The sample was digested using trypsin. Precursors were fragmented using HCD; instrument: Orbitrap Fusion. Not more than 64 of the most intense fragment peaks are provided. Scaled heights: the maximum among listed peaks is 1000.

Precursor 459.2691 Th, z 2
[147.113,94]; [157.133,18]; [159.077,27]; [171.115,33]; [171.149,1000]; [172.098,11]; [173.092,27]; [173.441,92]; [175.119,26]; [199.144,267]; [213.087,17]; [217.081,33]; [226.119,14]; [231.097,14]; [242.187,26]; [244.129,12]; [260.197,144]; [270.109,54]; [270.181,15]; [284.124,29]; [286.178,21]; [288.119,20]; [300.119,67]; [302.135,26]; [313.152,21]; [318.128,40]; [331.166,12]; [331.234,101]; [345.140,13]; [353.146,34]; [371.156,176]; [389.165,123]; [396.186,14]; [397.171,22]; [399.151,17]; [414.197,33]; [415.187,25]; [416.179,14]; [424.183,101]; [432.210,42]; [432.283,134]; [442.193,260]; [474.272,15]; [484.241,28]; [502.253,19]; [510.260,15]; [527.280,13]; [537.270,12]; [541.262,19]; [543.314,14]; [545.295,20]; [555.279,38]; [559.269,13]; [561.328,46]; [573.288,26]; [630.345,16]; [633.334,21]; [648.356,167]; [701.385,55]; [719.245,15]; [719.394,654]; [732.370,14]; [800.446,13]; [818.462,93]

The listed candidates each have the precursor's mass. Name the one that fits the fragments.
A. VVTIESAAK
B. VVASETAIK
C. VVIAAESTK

Select B (VVASETAIK).

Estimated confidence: almost certain, 99%
Identified fragments:
y1 147.113
int AS 159.077
int VA 171.115
a2 171.149
int TA 173.092
b2 199.144
int ET-H2O 213.087
int SE 217.081
int ET 231.097
a3 242.187
y2 260.197
int ASE-H2O 270.109
b3 270.181
int ETA-H2O 284.124
int TAI 286.178
int ASE 288.119
int SET-H2O 300.119
int ETA 302.135
int SET 318.128
y3 331.234
int ASET 389.165
y4 432.283
y5-H2O 543.314
y5 561.328
y6-H2O 630.345
y6 648.356
y7-H2O 701.385
y7 719.394
y8-H2O 800.446
y8 818.462